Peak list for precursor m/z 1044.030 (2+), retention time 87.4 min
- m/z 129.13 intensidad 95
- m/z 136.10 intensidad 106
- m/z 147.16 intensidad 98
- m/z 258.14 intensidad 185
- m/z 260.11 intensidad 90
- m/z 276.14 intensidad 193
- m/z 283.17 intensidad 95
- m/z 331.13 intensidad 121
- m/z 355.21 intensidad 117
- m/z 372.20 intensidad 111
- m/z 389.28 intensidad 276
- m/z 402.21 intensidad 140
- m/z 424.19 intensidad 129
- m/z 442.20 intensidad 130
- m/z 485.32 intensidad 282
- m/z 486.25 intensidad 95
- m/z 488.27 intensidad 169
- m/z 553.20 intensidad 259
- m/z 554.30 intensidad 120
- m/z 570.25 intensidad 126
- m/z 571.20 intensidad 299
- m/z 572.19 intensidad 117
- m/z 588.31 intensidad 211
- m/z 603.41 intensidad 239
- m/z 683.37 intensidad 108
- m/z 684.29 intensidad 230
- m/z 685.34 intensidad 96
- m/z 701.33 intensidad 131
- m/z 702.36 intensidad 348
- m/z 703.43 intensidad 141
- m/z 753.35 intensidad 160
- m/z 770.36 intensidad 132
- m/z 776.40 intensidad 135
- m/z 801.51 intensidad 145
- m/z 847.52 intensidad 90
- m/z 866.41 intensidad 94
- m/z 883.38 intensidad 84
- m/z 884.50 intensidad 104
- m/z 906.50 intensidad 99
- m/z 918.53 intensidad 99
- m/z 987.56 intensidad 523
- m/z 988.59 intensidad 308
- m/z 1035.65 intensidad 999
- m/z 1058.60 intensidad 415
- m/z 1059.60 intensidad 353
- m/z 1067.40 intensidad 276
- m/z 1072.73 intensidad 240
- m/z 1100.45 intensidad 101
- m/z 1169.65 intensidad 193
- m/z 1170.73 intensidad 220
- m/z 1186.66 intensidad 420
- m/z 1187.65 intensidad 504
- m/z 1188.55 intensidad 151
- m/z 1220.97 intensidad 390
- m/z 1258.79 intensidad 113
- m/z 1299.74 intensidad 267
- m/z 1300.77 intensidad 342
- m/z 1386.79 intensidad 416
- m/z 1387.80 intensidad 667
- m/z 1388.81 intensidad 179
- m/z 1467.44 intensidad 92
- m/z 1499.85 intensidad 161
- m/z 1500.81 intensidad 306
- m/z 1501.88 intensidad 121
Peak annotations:
  147.16 y1 +K
  276.14 y2 +E
  389.28 y3 +I
  488.27 y4 +V
  603.41 y5 +D
  702.36 y6 +V
  801.51 y7 +V
  987.56 y9 +GE
  1058.60 y10 +A
  1186.66 y11 +Q
  1299.74 y12 +L
  1386.79 y13 +S
  1499.85 y14 +L
  258.14 b2 +QE
  372.20 b3 +N
  588.31 b5 +SE
  701.33 b6 +L
  1100.45 b10
  129.13 y1-18
  1169.65 y11-17
  355.21 b3-17
  442.20 b4-17
  570.25 b5-18
  571.20 b5-17
  683.37 b6-18
  684.29 b6-17
  770.36 b7-18
  883.38 b8-18
  884.50 b8-17
  572.19 b5-17+i
  685.34 b6-17+i
  703.43 y6+i
  988.59 y9+i
  1059.60 y10+i
Top hit: QENSELSLQAGEVVDVIEK
How sure: 99%
Modifications: none; Molecular formula: C88H147N23O35; Calculated monoisotopic mass: 2086.0430 Da; Share of listed intensity explained: 51%; Bonds covered: 15 of 18; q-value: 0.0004; From protein: SH3 and PX domain-containing protein 2A (SH3PXD2A, Q5TCZ1); Protein positions: 180-198; Taxon: Homo sapiens

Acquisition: The sample was obtained from Homo sapiens. Sample conditions: strain: MDA-MB-231; material: cell lysate; treatment: plated on fibrillar type I collagen; time: 90 min on collagen; extract: anti-GFP immunoprecipitation (GFP-Trap), on-bead digest. Digestion of the proteins employed trypsin. Spectra were acquired by HCD fragmentation; the instrument was Orbitrap Fusion. Fragment tolerance: 0.5 m/z.